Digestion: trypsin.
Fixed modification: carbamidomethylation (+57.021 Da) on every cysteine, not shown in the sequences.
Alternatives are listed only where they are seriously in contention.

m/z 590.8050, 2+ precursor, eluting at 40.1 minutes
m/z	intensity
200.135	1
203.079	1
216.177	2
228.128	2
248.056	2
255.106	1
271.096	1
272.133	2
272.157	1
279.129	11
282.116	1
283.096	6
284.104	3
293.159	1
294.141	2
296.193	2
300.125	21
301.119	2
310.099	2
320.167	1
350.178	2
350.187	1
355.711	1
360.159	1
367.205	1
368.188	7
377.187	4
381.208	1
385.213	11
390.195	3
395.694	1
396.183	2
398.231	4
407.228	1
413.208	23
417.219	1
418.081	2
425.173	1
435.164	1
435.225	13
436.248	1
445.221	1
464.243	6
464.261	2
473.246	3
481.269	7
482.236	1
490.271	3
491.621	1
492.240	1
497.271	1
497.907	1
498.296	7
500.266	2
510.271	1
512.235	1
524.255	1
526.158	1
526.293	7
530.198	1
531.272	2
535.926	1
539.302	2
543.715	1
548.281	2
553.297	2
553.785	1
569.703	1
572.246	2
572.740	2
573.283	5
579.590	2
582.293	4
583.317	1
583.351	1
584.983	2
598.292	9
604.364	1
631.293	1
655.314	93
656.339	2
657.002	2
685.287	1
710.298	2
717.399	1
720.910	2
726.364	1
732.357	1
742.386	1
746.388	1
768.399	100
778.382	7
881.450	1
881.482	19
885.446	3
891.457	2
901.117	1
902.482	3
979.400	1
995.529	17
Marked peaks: y2 279.129, y3 435.225, y4 598.292, y5 655.314, y6 768.399, y7 881.482, y8 995.529, b3 300.125, b4 413.208, b5 526.293, b6 583.317, b7 746.388, b8 902.482, b9^2+ 500.266, y3-H2O 417.219, y9-NH3^2+ 553.785, b3-H2O 282.116, b3-NH3 283.096, b4-NH3 396.183, b8-NH3 885.446, a3 272.133, a4 385.213, a5 498.296, prec-NH3^2+ 582.293, int YR 320.167, int GYR 377.187, int LGYR 490.271
First choice: GQNILGYRPY
Assignment confidence: secure, 99%
Modified residues: none
Molecular formula: C54H81N15O15
Theoretical neutral mass: 1179.6037 Da
Mass error: -6.9 ppm
Cleavages seen: 8 of 9
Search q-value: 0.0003
Neutral mass: 1179.595 Da
Specificity: one end was not made by the enzyme